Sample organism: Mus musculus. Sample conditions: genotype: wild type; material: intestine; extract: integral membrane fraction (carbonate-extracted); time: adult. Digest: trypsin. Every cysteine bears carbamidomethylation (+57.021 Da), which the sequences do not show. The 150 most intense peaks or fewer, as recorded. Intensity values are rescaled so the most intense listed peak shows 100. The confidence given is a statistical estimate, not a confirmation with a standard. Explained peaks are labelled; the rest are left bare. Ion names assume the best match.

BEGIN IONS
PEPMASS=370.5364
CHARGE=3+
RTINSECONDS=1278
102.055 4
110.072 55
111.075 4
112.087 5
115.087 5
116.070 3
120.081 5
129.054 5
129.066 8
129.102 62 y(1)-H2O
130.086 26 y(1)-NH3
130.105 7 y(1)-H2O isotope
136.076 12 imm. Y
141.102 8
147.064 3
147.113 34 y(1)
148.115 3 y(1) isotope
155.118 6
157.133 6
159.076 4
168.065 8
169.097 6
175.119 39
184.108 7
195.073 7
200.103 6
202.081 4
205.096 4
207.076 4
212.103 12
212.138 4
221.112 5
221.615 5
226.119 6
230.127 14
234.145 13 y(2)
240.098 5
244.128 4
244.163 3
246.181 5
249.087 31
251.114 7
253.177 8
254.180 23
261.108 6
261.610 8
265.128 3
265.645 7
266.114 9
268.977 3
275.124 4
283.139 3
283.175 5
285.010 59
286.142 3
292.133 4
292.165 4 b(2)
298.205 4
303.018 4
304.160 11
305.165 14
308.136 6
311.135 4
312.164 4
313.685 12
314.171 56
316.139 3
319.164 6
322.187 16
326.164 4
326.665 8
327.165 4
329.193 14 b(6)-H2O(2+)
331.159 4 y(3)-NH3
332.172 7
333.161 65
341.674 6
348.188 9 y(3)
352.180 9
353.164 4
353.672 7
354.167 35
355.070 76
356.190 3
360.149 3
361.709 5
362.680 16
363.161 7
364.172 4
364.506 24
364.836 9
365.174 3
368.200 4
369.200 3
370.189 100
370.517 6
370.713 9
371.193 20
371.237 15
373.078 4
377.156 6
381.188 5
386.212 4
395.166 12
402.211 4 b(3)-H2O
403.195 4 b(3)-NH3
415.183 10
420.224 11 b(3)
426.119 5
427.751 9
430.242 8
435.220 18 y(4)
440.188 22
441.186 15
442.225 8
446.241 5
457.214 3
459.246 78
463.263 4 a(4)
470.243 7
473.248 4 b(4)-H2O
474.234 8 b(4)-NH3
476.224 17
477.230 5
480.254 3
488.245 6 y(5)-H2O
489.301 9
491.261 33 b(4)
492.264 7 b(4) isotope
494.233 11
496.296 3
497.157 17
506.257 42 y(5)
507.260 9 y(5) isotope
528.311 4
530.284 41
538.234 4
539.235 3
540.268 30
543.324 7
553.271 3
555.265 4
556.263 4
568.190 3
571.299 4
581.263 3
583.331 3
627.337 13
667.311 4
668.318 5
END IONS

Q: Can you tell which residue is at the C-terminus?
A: Lysine, written K.

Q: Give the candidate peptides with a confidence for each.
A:
#1 KYQAIASNSK | firm